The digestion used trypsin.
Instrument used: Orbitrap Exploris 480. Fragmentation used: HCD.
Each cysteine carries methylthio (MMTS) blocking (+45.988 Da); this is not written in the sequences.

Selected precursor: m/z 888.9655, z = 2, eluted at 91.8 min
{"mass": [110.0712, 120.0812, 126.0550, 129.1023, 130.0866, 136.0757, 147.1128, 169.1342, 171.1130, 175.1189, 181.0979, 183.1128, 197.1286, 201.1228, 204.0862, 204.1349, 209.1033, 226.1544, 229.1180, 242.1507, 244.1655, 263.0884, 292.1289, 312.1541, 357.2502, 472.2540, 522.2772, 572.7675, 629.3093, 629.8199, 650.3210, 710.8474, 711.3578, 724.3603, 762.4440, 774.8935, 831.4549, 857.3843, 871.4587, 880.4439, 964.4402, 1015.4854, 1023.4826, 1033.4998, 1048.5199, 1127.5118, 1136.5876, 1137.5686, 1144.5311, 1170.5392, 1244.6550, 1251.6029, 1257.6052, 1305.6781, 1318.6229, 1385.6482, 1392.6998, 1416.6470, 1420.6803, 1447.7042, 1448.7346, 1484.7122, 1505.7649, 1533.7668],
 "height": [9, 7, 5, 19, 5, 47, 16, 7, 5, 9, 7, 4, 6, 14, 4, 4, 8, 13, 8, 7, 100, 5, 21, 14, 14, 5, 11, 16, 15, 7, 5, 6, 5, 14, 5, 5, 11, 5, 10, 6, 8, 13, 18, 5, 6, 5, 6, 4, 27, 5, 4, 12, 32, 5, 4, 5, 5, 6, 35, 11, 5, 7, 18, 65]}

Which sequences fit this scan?
DSLRPSMIDELYLPK
Posterior probability: 99%
Runners-up: none found

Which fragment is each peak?
244.1655 [y2], 1533.7668 [b13], 136.0757 [immonium Y], 1420.6803 [b12], 1257.6052 [b11], 1144.5311 [b10], 129.1023 [y1-H2O], 1505.7649 [a13], 147.1128 [y1], 572.7675 [b10(2+)], 629.3093 [b11(2+)], 357.2502 [y3], 201.1228 [internal SL], 226.1544 [y2-H2O], 1015.4854 [b9], 831.4549 [y14(2+)], 229.1180 [internal ID], 710.8474 [b12(2+)], 880.4439 [prec-NH3(2+)], 1305.6781 [y11], 130.0866 [y1-NH3], 472.2540 [b4], 762.4440 [y6], 1127.5118 [b10-NH3], 183.1128 [internal SL-H2O]